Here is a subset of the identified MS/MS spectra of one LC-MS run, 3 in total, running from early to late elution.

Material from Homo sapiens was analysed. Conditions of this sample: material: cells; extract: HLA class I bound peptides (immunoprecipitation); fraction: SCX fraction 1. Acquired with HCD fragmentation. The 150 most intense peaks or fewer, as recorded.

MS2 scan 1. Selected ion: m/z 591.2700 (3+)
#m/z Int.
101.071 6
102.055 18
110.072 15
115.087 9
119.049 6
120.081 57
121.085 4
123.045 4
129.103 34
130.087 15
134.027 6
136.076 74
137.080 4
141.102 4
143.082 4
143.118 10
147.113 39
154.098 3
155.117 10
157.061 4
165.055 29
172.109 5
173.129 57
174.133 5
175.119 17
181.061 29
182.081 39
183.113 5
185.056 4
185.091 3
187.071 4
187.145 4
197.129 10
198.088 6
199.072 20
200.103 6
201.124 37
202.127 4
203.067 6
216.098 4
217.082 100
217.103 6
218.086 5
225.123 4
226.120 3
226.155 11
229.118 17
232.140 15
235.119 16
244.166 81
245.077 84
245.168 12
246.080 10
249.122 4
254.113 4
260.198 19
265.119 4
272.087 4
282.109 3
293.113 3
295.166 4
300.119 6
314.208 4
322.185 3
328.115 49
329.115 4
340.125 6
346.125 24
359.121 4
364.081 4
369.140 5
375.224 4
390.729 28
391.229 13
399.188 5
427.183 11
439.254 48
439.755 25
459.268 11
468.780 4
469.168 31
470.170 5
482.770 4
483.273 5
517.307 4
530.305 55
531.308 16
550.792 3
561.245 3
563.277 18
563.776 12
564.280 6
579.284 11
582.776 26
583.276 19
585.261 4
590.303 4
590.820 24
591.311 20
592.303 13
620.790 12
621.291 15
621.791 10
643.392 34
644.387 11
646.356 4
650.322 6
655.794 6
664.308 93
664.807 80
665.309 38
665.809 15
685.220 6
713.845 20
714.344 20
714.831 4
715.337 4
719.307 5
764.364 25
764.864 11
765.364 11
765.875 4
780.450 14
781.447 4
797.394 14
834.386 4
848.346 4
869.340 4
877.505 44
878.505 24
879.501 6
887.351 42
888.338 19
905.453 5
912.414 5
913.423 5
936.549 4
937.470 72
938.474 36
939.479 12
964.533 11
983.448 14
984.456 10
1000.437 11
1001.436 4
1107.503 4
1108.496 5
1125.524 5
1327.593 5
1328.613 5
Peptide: DETVSDC[Carbamidomethyl]SPHIANIGR selected as M+1
Conf.: 90%
Precursor neutral mass: 1770.788 Da (M+1 peak)
Peak assignments: 102.055 is immonium E, 110.072 is immonium H, 175.119 is y1, 217.082 is a2, 218.086 is a2 M+1, 232.140 is y2, 245.077 is b2, 246.080 is b2 M+1, 322.185 is int. HIA, 328.115 is b3-H2O, 329.115 is b3-H2O M+1, 346.125 is b3, 390.729 is y7 2+, 391.229 is y7 2+ M+1, 427.183 is b4-H2O, 439.254 is y8 2+, 439.755 is y8 2+ M+1, 459.268 is y4, 482.770 is y9 2+, 483.273 is y9 2+ M+1, 530.305 is y5, 531.308 is y5 M+1, 585.261 is p-NH3 3+, 643.392 is y6, 780.450 is y7, 781.447 is y7 M+1, 877.505 is y8, 878.505 is y8 M+1, 879.501 is y8 M+2, 964.533 is y9

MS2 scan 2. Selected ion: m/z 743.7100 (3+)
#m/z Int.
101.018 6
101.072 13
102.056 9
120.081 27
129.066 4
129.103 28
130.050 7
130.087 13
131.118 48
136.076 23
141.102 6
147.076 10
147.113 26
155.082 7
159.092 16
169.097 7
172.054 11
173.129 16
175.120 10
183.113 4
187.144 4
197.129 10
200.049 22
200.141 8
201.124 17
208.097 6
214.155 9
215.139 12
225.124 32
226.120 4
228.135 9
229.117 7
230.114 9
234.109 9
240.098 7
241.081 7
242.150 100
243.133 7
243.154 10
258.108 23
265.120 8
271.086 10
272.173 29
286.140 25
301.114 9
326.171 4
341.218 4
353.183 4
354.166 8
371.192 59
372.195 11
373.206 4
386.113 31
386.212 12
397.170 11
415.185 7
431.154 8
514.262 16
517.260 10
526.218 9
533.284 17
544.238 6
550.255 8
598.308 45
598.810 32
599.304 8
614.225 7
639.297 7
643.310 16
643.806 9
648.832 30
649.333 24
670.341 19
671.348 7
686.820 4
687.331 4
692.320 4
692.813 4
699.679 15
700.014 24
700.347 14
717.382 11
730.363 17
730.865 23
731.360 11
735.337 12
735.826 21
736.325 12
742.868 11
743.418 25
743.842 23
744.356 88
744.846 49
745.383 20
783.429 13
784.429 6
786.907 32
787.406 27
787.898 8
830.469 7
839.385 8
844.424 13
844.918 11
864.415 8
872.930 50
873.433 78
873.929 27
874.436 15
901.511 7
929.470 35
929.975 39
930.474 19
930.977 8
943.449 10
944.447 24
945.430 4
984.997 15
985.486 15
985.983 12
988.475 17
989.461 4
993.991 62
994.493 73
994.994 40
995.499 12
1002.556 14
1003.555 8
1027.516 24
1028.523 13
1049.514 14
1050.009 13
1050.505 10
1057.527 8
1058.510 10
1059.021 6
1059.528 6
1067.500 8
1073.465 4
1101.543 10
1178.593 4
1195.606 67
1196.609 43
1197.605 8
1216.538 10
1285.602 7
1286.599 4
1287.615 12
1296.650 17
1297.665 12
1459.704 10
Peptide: IQELGDLYTPAPGRAESGPEK selected as M+1
Conf.: 90%
Precursor neutral mass: 2228.108 Da (M+1 peak)
Peak assignments: 101.072 is immonium Q, 102.056 is immonium E, 129.103 is y1-H2O, 130.087 is y1-NH3, 136.076 is immonium Y, 141.102 is int. PA-CO, 147.113 is y1, 155.082 is int. PG, 169.097 is int. PA, 201.124 is int. DL-CO, 214.155 is a2, 215.139 is int. EL-CO, 225.124 is b2-NH3, 226.120 is int. APG, 229.117 is int. DL, 230.114 is int. QE-CO, 240.098 is int. QE-H2O, 242.150 is b2, 243.133 is int. EL, 243.154 is b2 M+1, 258.108 is int. QE, 265.120 is int. YT, 286.140 is int. LGD, 353.183 is b3-H2O, 354.166 is b3-NH3, 371.192 is b3, 372.195 is b3 M+1, 373.206 is y3, 415.185 is int. ELGD, 514.262 is y10 2+, 517.260 is y5, 598.308 is y12 2+, 598.810 is y12 2+ M+1, 639.297 is b6-NH3, 648.832 is y13 2+, 649.333 is y13 2+ M+1, 730.363 is y14 2+, 730.865 is y14 2+ M+1, 786.907 is y15 2+, 787.406 is y15 2+ M+1, 844.424 is y16 2+, 844.918 is y16 2+ M+1, 864.415 is y17-NH3 2+, 872.930 is y17 2+, 873.433 is y8, 874.436 is y8 M+1, 929.470 is y18 2+, 929.975 is y18 2+ M+1, 930.474 is y18 2+ M+2, 930.977 is y18 2+ M+3, 984.997 is y19-H2O 2+, 985.486 is y19-NH3 2+, 985.983 is y19-NH3 2+ M+1, 993.991 is y19 2+, 994.493 is y19 2+ M+1, 994.994 is y19 2+ M+2, 995.499 is y19 2+ M+3, 1027.516 is y10, 1028.523 is y10 M+1, 1049.514 is y20-NH3 2+, 1050.009 is y20-NH3 2+ M+1, 1050.505 is y20-NH3 2+ M+2, 1178.593 is y12-NH3, 1195.606 is y12, 1196.609 is y12 M+1, 1197.605 is y12 M+2, 1296.650 is y13, 1459.704 is y14

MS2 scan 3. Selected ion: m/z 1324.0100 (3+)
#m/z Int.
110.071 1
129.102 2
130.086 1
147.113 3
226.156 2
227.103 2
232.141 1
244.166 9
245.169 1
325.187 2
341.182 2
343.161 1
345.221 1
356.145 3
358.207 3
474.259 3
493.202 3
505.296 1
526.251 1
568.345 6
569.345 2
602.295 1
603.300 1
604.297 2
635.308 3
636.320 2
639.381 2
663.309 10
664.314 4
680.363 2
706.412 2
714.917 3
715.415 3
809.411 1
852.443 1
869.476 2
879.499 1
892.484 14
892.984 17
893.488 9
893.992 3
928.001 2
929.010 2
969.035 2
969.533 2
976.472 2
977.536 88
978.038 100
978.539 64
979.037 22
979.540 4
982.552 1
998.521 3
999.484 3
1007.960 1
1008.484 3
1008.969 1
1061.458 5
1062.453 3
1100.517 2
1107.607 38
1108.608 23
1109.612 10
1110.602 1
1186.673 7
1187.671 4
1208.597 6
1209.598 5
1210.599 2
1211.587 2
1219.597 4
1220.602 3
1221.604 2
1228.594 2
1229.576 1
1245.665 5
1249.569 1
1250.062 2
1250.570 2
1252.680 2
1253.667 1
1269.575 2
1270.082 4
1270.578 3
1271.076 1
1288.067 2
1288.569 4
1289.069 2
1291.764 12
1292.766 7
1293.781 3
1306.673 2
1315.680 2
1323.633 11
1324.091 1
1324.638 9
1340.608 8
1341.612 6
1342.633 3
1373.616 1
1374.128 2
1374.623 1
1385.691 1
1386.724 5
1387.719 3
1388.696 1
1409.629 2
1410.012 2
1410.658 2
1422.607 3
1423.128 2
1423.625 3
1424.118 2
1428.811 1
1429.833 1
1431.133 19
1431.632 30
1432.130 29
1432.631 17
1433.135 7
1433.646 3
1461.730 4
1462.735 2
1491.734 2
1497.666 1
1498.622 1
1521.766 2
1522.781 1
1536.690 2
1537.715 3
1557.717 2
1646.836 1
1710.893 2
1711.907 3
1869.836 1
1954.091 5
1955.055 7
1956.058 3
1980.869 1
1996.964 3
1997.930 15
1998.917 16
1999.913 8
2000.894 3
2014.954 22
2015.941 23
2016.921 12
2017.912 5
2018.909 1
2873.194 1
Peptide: DM[Oxidation]EKIWHHTFYNELRVAPEEHPVLLTEAPLNPK
Conf.: 90%
Precursor neutral mass: 3969.008 Da
Peak assignments: 110.071 is immonium H, 129.102 is y1-H2O, 130.086 is y1-NH3, 147.113 is y1, 226.156 is y2-H2O, 244.166 is y2, 245.169 is y2 M+1, 325.187 is int. PLN, 341.182 is y3-NH3, 356.145 is int. PEE, 358.207 is y3, 493.202 is int. PEEH, 568.345 is y5, 569.345 is y5 M+1, 639.381 is y6, 714.917 is y13 2+, 715.415 is y13 2+ M+1, 852.443 is y8-NH3, 869.476 is y8, 892.484 is y16 2+, 892.984 is y16 2+ M+1, 893.488 is y16 2+ M+2, 893.992 is y16 2+ M+3, 928.001 is y17 2+, 969.035 is y18-NH3 2+, 969.533 is y18-NH3 2+ M+1, 977.536 is y18 2+, 978.038 is y18 2+ M+1, 978.539 is y18 2+ M+2, 979.037 is y18 2+ M+3, 982.552 is y9, 1008.969 is b15 2+, 1291.764 is y12, 1292.766 is y12 M+1, 1306.673 is y23-NH3 2+, 1428.811 is y13, 1954.091 is y18